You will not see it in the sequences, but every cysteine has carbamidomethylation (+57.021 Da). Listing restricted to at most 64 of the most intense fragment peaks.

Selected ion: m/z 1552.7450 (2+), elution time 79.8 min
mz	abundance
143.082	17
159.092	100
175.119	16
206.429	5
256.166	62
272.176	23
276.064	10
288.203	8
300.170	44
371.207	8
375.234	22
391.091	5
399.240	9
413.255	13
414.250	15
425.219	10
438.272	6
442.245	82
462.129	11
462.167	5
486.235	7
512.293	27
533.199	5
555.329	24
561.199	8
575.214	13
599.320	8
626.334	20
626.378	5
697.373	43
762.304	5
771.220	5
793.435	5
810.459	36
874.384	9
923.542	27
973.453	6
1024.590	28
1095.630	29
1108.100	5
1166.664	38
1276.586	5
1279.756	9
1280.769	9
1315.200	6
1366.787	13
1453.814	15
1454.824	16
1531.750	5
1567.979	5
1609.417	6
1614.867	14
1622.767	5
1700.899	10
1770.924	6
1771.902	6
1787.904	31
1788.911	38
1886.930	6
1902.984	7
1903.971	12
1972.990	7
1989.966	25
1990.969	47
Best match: [Carbamyl]-VLWLADCDVSDSSCSSLAATLLANHSLR
ID confidence: 0.99
Next best: none
PTMs: carbamylation on the N-terminus | Formula: C130H210N38O46S2 | Theoretical neutral mass: 3103.4703 Da | Explained intensity: 82% | Backbone bonds with an ion: 20 of 27 | Protein match: Ribonuclease inhibitor (RNH1, P13489) | Residues: 374-401 | Protein's organism: Homo sapiens | Stretches of unproven order: A5-V9, S10-D11, S12-C14
Assigned peaks:
m/z 175.119: y1
m/z 288.203: y2
m/z 375.234: y3
m/z 512.293: y4
m/z 626.334: y5
m/z 697.373: y6
m/z 810.459: y7
m/z 923.542: y8
m/z 1024.590: y9
m/z 1095.630: y10
m/z 1166.664: y11
m/z 1279.756: y12
m/z 1366.787: y13
m/z 1453.814: y14
m/z 1787.904: y17
m/z 1989.966: y19
m/z 143.082: b1
m/z 256.166: b2
m/z 442.245: b3
m/z 555.329: b4
m/z 793.435: y7-NH3
m/z 414.250: a3
m/z 272.176: internal LW-CO
m/z 276.064: internal DC
m/z 300.170: internal LW
m/z 371.207: internal WLA
m/z 391.091: internal DCD
m/z 413.255: internal LWL
m/z 462.129: internal ADCD
m/z 462.167: internal CDVS
m/z 486.235: internal WLAD
m/z 159.092: Imm-W
m/z 1280.769: y12 M+1
m/z 1454.824: y14 M+1
m/z 1788.911: y17 M+1
m/z 1990.969: y19 M+1

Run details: Species sampled: Homo sapiens. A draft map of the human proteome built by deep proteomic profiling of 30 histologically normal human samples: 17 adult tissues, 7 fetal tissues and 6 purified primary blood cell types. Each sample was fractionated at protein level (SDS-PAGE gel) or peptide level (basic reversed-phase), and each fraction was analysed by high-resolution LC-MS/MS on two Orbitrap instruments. Sample details: clinical group: histologically normal; time: adult; material: monocytes; extract: basic reversed-phase peptide fractionation; method: basic reversed-phase fractionation, LTQ Orbitrap Elite; fraction: 05. The sample was digested using trypsin. Acquired with HCD fragmentation.